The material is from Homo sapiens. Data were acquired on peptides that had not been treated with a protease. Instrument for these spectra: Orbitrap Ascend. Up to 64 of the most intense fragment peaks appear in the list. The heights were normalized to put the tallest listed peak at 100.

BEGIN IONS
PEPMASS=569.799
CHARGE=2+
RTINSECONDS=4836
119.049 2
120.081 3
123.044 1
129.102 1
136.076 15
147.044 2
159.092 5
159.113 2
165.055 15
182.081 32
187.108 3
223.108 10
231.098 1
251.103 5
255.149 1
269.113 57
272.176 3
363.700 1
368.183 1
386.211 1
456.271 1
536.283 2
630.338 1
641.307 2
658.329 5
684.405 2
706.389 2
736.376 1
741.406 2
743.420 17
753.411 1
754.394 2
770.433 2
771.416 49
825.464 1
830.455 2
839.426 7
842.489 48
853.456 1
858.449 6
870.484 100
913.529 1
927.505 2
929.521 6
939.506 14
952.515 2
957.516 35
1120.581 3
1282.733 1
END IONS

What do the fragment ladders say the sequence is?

The neutral mass is 1137.583 Da for the 2+ precursor at m/z 569.799.

y ladder (C-terminus first), start = water + proton (19.018):
y1 182.081: +163.063 = Y
y2 269.113: +87.032 = S
y3 368.183: +99.070 = V
y ion 839.426: +471.243 = a gap, not read here
y ion 952.515: +113.089 = L/I
Delta (MH+ - last y): 186.08 = W

Stepping through the b ions from the N-terminus, beginning from a proton (1.007):
b ion 456.271: +455.264 = a gap, not read here
b ion 658.329: +202.058 = a mass that would fit A + M, or C + V, or D + S
b ion 771.416: +113.087 = L/I
b ion 870.484: +99.068 = V
b ion 957.516: +87.032 = S
Remaining mass between the last b ion and MH+ - H2O: 163.06 = Y

Given the precursor mass, the b ion at 456.271 and the y ion at 839.426 break bonds that are 156.10 apart: R

These steps get as far as WLR(202.058 Da)LVSY, leaving the gaps open. Any L could be I.

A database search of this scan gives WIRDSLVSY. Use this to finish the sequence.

202.058: DS, 202.059 by calculation
The peptide's calculated mass is 1137.582 Da.

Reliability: 99%
Peak labels:
182.081 → y1 +Y
269.113 → y2 +S
368.183 → y3 +V
839.426 → y7
952.515 → y8 +I
456.271 → b3 +WIR
658.329 → b5 +DS
771.416 → b6 +L
386.211 → b6++
870.484 → b7 +V
957.516 → b8 +S
251.103 → y2-H2O
641.307 → b5-NH3
753.411 → b6-H2O
754.394 → b6-NH3
853.456 → b7-NH3
939.506 → b8-H2O
272.176 → a2
630.338 → a5
743.420 → a6
842.489 → a7
929.521 → a8
159.113 → internal VS-CO
187.108 → internal VS
136.076 → immonium Y
159.092 → immonium W